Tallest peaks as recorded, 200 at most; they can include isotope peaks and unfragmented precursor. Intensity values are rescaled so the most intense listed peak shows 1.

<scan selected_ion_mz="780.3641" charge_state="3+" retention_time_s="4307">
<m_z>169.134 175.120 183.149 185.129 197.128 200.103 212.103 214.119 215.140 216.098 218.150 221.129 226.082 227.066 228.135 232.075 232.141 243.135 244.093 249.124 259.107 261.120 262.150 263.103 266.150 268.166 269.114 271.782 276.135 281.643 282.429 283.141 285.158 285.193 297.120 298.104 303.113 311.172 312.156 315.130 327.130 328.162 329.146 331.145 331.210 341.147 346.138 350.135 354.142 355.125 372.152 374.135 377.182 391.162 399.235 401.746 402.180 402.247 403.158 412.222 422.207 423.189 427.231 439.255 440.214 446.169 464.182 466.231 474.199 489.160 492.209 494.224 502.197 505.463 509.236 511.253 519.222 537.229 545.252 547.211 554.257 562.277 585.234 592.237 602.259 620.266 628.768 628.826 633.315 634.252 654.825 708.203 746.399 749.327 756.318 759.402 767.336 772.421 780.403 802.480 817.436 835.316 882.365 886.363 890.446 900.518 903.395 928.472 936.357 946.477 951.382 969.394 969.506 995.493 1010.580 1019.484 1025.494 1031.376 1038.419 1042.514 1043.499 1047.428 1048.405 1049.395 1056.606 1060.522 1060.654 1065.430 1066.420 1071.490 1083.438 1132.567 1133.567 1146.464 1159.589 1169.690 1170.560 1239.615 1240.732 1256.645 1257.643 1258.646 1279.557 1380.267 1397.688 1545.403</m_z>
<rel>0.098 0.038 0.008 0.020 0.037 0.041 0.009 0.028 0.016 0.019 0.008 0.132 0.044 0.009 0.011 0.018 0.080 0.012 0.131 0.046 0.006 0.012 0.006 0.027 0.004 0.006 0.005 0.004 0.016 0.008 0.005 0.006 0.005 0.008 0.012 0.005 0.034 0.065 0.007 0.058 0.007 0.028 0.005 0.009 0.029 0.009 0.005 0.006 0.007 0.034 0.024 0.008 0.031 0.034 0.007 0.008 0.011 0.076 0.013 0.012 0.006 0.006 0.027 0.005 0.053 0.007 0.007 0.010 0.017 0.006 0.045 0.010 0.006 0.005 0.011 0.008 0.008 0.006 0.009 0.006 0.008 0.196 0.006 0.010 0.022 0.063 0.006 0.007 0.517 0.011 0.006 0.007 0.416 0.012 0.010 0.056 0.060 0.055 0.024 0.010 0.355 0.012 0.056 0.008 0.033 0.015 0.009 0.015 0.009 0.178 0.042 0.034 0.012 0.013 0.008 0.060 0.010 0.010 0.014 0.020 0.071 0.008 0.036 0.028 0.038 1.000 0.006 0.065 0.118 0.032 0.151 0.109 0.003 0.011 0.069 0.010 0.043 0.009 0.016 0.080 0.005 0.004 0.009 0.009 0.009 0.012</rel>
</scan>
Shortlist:
* TFQDQFDSNPVNEAIAC(+57.02)AVGR - 0.99
Calculated monoisotopic mass: 2338.0648 Da; Share of listed intensity explained: 79%; Backbone bonds with an ion: 19 of 20; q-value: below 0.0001; Order not fixed by the main ion series: T1-F2
Ions assigned:
- 169.13: int. PV-CO
- 175.12: y1
- 185.13: int. AI
- 197.13: int. PV
- 212.10: int. NP
- 214.12: int. VN
- 216.10: int. QD-CO
- 221.13: a2
- 228.14: int. AVG
- 232.08: int. AC(+57.02)
- 232.14: y2
- 244.09: int. QD
- 249.12: b2
- 263.10: int. FD
- 276.14: int. FQ
- 281.64: y5^2+
- 297.12: int. NEA-H2O
- 303.11: int. AC(+57.02)A
- 311.17: int. NPV
- 315.13: int. NEA
- 331.15: int. C(+57.02)AV
- 331.21: y3
- 350.14: int. FDS
- 372.15: int. QDQ
- 377.18: b3
- 391.16: int. FQD
- 402.18: int. AC(+57.02)AV
- 402.25: y4
- 440.21: int. PVNE
- 464.18: int. FDSN
- 474.20: b4-H2O
- 492.21: b4
- 511.25: int. PVNEA
- 519.22: int. FQDQ
- 545.25: y5-NH3
- 562.28: y5
- 602.26: b5-H2O
- 620.27: b5
- 628.83: y12^2+
- 633.32: y6
- 746.40: y7
- 749.33: b6-H2O
- 767.34: b6
- 817.44: y8
- 882.37: b7
- 928.47: y9-H2O
- 946.48: y9
- 951.38: b8-H2O
- 969.39: b8
- 1042.51: y10-H2O
- 1043.50: y10-NH3
- 1060.52: y10
- 1065.43: b9-H2O
- 1066.42: b9-NH3
- 1083.44: b9
- 1159.59: y11
- 1239.62: y12-NH3
- 1256.65: y12
- 1257.64: y12 13C
- 1258.65: y12 13C2
- 1279.56: b11
Looks chimeric with: GAAIELSDGSTVHSDITILAIGVKPENTLAK, charge 4, m/z 780.93; its peaks: b3 200.10, y2 218.15, y7 772.42, y8 900.52, y10 1056.61, y11 1169.69, y12 1240.73

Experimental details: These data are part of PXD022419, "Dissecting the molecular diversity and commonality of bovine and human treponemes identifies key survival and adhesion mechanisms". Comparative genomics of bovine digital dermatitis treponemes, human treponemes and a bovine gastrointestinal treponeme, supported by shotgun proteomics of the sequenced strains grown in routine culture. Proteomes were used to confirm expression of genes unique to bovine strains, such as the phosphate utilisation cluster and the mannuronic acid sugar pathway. Recorded for this sample: organism: Treponema phagedenis; material: cell pellet. Digest: trypsin. Tandem mass spectra were obtained on Q Exactive.